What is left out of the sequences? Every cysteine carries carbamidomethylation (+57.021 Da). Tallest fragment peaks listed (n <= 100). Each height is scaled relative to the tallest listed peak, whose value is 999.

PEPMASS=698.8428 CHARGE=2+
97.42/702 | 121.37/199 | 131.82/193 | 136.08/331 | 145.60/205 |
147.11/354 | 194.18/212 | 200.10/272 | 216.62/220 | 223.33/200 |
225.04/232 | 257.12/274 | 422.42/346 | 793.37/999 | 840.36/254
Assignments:
- 147.11: y1
- 793.37: y7
- 200.10: b2
- 257.12: b3
- 136.08: Y immonium
Putative peptide: AQGAYIPM(+15.99)STDVK
Assignment confidence: probable
Lower-ranked matches: -
Modifications: oxidation on M8
Monoisotopic mass: 1395.6704 Da
Mass error: +0.5 ppm
Cleavages seen: 4 of 12
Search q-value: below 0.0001
Source protein: 30S ribosomal protein S26e (rps26e, A0A060HHC6)
Residues: 55-67
Species: Nitrososphaera viennensis
Order not fixed by the main ion series: A1-Q2, A4-I6, P7-V12

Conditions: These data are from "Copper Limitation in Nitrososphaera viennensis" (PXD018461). The sample is from Nitrososphaera viennensis EN76. Sample details: strain: EN76; material: cells; treatment: copper limitation (TETA chelator); time: 13 days; extract: TRIzol protein extract. Protease: trypsin. Acquisition instrument: Q Exactive Plus. Processing: isotope clusters collapsed and converted to charge 1; other peaks left as measured.